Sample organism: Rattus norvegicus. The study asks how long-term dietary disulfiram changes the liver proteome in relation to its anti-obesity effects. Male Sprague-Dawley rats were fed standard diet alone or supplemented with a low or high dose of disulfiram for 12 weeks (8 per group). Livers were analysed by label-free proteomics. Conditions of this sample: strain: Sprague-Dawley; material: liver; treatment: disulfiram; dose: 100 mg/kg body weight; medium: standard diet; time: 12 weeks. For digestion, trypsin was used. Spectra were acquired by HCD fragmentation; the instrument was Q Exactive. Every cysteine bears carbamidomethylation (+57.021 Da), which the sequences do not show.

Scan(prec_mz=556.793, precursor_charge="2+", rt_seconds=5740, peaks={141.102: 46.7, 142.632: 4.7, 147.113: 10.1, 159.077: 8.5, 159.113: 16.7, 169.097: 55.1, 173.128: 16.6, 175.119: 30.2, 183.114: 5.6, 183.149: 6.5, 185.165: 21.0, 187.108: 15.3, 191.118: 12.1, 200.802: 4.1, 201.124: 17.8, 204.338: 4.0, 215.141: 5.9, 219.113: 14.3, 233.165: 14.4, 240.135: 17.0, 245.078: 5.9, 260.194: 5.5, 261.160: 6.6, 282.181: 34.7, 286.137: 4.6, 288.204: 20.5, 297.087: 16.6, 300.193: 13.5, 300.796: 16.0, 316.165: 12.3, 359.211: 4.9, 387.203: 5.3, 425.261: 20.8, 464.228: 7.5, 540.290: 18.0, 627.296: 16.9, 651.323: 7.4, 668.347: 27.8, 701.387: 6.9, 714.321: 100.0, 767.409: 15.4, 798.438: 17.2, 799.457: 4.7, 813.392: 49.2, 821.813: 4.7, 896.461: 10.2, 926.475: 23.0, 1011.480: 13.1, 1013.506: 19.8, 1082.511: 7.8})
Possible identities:
1. VSLVSYMTGR | confident
Formula: C48H81N13O15S | Theoretical neutral mass: 1111.5696 Da | Explained intensity: 52% | Bonds covered: 7 of 9 | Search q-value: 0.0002 | Protein match: ATP-binding cassette, subfamily A (ABC1), member 8a (Abca8a, D3ZCF8) | Organism: Rattus norvegicus | Measured neutral mass: 1111.571 Da
Ions assigned:
| m/z | ion |
|---|---|
| 159.077 | int TG |
| 159.113 | a2+ |
| 169.097 | b2-H2O+ |
| 173.128 | int SL-CO |
| 175.119 | y1+ |
| 183.114 | int SL-H2O |
| 187.108 | b2+ |
| 201.124 | int SL |
| 282.181 | b3-H2O+ |
| 300.193 | b3+ |
| 316.165 | y3-NH3+ |
| 464.228 | y4+ |
| 627.296 | y5+ |
| 714.321 | y6+ |
| 813.392 | y7+ |
| 926.475 | y8+ |
| 1013.506 | y9+ |
Probable co-eluting peptide: APAFLSADEVQDHLR, 3+, precursor 556.95. Ions: b3+ 240.135, y2+ 288.204, b4+ 387.203, y3+ 425.261, y4+ 540.290, y5+ 668.347, y7+ 896.461, y8+ 1011.480